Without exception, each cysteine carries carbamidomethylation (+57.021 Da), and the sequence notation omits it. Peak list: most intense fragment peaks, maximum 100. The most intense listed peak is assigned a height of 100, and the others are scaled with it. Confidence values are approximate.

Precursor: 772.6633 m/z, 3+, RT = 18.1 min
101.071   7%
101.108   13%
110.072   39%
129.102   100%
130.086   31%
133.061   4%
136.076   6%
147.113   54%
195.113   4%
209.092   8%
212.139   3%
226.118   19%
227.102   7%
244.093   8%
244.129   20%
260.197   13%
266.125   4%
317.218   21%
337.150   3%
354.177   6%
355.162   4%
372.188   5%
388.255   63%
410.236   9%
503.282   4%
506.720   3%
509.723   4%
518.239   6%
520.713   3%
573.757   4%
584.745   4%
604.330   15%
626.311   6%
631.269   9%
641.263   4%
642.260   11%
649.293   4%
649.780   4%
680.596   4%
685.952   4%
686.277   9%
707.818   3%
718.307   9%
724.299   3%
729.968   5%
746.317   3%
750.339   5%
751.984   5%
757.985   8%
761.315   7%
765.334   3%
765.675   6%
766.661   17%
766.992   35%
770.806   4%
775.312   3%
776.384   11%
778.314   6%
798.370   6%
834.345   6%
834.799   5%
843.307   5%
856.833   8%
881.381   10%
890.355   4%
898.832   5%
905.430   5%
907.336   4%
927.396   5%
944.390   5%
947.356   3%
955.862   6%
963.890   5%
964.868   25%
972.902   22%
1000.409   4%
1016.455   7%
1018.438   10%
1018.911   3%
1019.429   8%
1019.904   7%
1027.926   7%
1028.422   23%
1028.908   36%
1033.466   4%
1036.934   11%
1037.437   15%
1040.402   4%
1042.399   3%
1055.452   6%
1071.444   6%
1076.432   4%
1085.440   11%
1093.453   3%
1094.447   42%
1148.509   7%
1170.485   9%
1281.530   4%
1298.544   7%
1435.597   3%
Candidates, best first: unidentified

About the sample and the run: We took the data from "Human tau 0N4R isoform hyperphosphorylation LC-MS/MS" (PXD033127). The material is from Homo sapiens. Conditions of this sample: material: recombinant tau 0N4R protein; genotype: wild type tau; treatment: PKA then SAPK4 phosphorylation. The proteins were cleaved with trypsin. The measurements were made on Q Exactive.